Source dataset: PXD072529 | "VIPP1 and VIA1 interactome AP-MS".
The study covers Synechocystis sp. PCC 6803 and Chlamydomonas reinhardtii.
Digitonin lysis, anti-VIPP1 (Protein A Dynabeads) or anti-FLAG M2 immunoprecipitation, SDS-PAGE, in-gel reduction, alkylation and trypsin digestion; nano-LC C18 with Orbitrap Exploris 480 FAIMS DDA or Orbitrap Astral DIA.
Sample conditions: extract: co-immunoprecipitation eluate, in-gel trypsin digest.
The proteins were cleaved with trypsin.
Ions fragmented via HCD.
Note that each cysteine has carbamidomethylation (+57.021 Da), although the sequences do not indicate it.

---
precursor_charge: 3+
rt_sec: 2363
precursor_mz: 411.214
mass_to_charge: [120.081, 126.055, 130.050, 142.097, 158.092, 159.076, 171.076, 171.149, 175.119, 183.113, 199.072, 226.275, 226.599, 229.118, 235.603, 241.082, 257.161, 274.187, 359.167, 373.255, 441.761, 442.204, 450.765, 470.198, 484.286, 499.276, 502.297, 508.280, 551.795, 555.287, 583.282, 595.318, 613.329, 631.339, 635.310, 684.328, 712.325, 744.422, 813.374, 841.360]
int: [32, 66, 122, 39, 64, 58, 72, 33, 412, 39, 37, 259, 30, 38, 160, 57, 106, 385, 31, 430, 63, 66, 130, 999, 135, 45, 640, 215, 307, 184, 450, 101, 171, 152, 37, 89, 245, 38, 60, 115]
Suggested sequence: ESDRLEEVVR (near certain)
Mods: none
Chemical formula: C50H86N16O20
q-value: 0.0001
Ion assignments: 175.119: y_1; 274.187: y_2; 373.255: y_3; 502.297: y_4; 631.339: y_5; 744.422: y_6; 450.765: y_7++; 508.280: y_8++; 551.795: y_9++; 158.092: y_1-NH3; 257.161: y_2-NH3; 484.286: y_4-H2O; 613.329: y_5-H2O; 441.761: y_7-H2O++; 499.276: y_8-H2O++; 199.072: b_2-H2O; 470.198: b_4-H2O; 235.603: b_4-H2O++; 583.282: b_5-H2O; 712.325: b_6-H2O; 841.360: b_7-H2O; 229.118: internal EV; 359.167: internal SDR